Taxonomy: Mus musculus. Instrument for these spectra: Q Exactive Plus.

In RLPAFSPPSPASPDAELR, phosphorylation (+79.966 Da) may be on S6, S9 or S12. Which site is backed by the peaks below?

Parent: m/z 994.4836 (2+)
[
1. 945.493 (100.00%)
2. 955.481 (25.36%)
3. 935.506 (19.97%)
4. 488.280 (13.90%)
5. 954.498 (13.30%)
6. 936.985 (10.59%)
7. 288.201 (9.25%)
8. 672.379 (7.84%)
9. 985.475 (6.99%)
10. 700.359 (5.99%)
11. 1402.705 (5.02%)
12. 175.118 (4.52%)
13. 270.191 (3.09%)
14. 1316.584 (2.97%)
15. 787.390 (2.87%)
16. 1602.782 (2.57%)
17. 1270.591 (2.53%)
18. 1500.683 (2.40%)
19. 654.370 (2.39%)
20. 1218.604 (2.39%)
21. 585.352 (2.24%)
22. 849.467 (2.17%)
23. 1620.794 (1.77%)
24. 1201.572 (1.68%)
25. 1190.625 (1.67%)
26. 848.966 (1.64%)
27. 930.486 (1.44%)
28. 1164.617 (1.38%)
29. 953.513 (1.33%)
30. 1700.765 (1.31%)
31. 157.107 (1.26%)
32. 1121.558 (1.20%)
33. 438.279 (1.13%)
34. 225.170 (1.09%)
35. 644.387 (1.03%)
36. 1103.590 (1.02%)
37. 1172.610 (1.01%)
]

When tested against b6 at 672.379 and y12 at 1316.584, the placement at S9 holds and the placement at S6 does not. When tested against y7 at 787.390 and y9 at 955.481, the placement at S9 holds and the placement at S12 does not. Site = S9; peptide = RLPAFSPPS[Phospho]PASPDAELR.

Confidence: near certain
Peak annotations: y1-H2O = 157.107, y1 = 175.118, b2 = 270.191, y2 = 288.201, b4 = 438.279, y4 = 488.280, b5 = 585.352, a6 = 644.387, b6-H2O = 654.370, b6 = 672.379, y6 = 700.359, y7 = 787.390, b9-H3PO4 = 935.506, precursor-H3PO4++ = 945.493, y9 = 955.481, precursor-H2O++ = 985.475, b11-H3PO4 = 1103.590, y11-H3PO4 = 1121.558, b12-H3PO4 = 1190.625, b11 = 1201.572, y12-H3PO4 = 1218.604, b12-H2O = 1270.591, y12 = 1316.584, b14-H3PO4 = 1402.705, b14 = 1500.683, b16-H3PO4 = 1602.782, y16-H3PO4 = 1620.794, b16 = 1700.765